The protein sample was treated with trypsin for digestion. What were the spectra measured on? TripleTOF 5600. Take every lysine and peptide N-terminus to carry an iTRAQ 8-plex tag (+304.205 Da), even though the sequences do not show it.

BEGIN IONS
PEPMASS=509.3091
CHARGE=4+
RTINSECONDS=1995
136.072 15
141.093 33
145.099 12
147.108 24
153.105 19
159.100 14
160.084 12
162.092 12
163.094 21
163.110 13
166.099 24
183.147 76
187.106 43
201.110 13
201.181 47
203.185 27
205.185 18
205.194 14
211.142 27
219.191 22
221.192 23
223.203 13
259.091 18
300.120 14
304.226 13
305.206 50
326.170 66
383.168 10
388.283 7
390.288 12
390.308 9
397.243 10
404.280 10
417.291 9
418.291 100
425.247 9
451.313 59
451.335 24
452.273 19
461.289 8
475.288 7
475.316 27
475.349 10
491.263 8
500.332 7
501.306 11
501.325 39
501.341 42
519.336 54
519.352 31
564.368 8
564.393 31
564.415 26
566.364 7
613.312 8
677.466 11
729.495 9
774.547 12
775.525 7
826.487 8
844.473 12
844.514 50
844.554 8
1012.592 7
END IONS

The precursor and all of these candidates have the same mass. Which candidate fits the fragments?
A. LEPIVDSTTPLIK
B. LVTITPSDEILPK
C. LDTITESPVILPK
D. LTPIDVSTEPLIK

Option D.

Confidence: high, 99%
What each peak is:
a1: 390.308
b1: 418.291
y1: 451.313
b2-18: 501.341
b2: 519.352
y2: 564.393
b4: 729.495
y4: 774.547
b5-18: 826.487
b5: 844.514
b7-18: 1012.592